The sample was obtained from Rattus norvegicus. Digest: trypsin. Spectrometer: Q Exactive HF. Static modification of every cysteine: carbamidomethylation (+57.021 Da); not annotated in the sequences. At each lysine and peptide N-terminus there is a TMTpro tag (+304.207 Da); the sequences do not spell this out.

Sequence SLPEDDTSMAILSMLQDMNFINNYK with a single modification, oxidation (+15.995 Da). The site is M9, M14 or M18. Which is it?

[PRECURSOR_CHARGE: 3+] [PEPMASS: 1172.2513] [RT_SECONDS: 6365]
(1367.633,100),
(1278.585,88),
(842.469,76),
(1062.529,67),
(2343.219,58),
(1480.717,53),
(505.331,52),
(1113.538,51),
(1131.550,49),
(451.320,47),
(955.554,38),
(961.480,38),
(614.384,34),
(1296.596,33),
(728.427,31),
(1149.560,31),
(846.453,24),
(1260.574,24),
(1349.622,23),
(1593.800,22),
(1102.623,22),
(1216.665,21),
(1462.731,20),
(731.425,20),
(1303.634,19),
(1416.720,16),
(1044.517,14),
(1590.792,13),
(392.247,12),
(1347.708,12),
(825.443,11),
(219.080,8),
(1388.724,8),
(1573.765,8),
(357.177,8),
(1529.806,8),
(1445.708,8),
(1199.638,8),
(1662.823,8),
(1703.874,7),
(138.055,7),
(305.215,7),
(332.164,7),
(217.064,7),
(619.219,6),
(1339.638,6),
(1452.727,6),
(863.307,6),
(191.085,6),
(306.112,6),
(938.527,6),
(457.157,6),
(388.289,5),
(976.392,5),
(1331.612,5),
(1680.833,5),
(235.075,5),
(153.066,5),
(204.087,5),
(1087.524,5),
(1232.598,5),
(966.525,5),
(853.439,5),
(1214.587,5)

Putting the modification on M9 matches b9 at 1296.596, b10 at 1367.633 and b11 at 1480.717; putting it on M14 does not. The ion evidence from b9 at 1296.596, b10 at 1367.633 and b11 at 1480.717 matches a modified M9 and not a modification on M18. The peptide is SLPEDDTSM[Oxidation]AILSMLQDMNFINNYK, with the modification on M9.

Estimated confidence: firm
Peaks accounted for: int(M[Oxidation]A-28) = 191.085; int(SM[Oxidation]-18) = 217.064; int(M[Oxidation]A) = 219.080; int(SM[Oxidation]) = 235.075; whole tag = 305.215; int(SM[Oxidation]A) = 306.112; int(M[Oxidation]AI) = 332.164; int(LQD) = 357.177; b1 = 392.247; y1 = 451.320; int(PEDD) = 457.157; b2 = 505.331; y2 = 614.384; y3 = 728.427; b4 = 731.425; y4-17 = 825.443; y4 = 842.469; b5 = 846.453; y5-17 = 938.527; y5 = 955.554; b6 = 961.480; b7-18 = 1044.517; b7 = 1062.529; y6 = 1102.623; b8-18 = 1131.550; b8 = 1149.560; y7-17 = 1199.638; y7 = 1216.665; b9-64 = 1232.598; b9-18 = 1278.585; b9 = 1296.596; b10-64 = 1303.634; a10 = 1339.638; y8 = 1347.708; b10-18 = 1349.622; b10 = 1367.633; b11-64 = 1416.720; y9-17 = 1445.708; a11 = 1452.727; y9 = 1462.731; b11 = 1480.717; b12-64 = 1529.806; y10-17 = 1573.765; y10 = 1590.792; b12 = 1593.800; b13-18 = 1662.823; b13 = 1680.833; y11 = 1703.874